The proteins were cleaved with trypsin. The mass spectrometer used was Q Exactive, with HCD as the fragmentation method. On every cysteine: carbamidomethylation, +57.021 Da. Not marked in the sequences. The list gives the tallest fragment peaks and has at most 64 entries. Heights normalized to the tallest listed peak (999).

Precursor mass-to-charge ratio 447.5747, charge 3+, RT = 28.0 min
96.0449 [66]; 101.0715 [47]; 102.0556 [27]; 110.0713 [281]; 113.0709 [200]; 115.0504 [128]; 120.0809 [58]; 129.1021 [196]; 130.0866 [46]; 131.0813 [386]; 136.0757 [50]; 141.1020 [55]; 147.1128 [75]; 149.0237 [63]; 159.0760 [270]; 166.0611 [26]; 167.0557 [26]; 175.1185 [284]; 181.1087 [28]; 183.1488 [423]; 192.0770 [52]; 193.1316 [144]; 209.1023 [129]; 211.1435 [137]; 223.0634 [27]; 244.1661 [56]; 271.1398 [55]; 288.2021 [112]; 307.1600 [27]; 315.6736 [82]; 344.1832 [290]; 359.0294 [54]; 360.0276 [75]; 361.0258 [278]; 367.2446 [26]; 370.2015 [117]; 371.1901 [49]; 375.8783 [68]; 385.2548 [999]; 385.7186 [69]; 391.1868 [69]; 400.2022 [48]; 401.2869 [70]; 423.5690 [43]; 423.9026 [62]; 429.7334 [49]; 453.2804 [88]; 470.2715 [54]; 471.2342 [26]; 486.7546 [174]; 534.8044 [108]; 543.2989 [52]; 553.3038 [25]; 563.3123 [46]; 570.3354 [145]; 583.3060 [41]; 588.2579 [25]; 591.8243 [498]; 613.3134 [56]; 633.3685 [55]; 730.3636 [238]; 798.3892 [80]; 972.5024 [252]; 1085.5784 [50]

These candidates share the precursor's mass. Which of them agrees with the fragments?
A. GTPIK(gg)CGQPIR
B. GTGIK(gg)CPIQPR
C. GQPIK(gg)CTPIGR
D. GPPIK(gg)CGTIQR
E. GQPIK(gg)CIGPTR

A, GTPIK(gg)CGQPIR.

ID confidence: 0.99
What each peak is: y3+ at 385.2548 | y9++ at 591.8243 | int. PI-CO at 183.1488 | a2+ at 131.0813 | y1+ at 175.1185 | b2+ at 159.0760 | y7+ at 972.5024 | y6+ at 730.3636 | y7++ at 486.7546 | y5+ at 570.3354 | y3++ at 193.1316 | int. PI at 211.1435 | y2+ at 288.2021 | int. PIK(gg) at 453.2804 | int. PIK(gg)CGQ at 798.3892 | int. PIK(gg)C at 613.3134 | y8++ at 543.2989 | y8+ at 1085.5784 | imm Q at 101.0715 | y9-NH3++ at 583.3060 | y3-H2O+ at 367.2446 | y5-NH3+ at 553.3038 | int. K(gg)CGQ at 588.2579